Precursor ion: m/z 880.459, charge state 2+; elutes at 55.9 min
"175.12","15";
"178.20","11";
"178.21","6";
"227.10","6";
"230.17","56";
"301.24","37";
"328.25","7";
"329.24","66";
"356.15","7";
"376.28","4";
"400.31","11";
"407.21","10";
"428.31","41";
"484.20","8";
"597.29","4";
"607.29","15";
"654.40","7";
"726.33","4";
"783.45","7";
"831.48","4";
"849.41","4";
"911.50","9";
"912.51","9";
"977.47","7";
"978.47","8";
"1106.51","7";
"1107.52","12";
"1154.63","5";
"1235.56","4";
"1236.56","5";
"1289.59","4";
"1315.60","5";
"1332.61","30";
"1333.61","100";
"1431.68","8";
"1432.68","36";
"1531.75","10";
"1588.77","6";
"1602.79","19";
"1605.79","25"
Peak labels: y1 = 175.12, y3 = 407.21, y5 = 607.29, y7 = 849.41, y8 = 977.47, y9 = 1106.51, y10 = 1235.56, y11 = 1332.61, y12 = 1431.68, b1 = 329.24, b2 = 428.31, b4 = 654.40, b5 = 783.45, b6 = 911.50, a1 = 301.24, a2 = 400.31, int(PE) = 227.10, int(PEE) = 356.15, int(PEEQ) = 484.20, int(PEEQL) = 597.29, int(PEEQLE) = 726.33, intact tag = 230.17, b6+i = 912.51, y8+i = 978.47, y10+i = 1236.56
Candidate: [+229.1629]-VVPEEQLEAETMR (near certain)
Mods: a TMT 6/10/11-plex tag on the N-terminus
Molecular formula: C72[13C]4H127N18[15N]O26S
Bond coverage: 9 of 12
Taxon: Mus musculus
Measured neutral mass: 1758.903 Da
Residues whose order the peaks leave open: L7-E8, A9-E10, T11-M12

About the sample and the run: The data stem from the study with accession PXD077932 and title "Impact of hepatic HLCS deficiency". Origin (species): Mus musculus. The sample: run type: fraction series; material: liver; genotype: Hlcs floxed; time: 24 h fasted; tmt mix: eGFP-injected control and iCre-injected Hlcs liver knockout; fraction: 8. Enzyme: trypsin. Instrument = Orbitrap Fusion Lumos; fragmentation = HCD.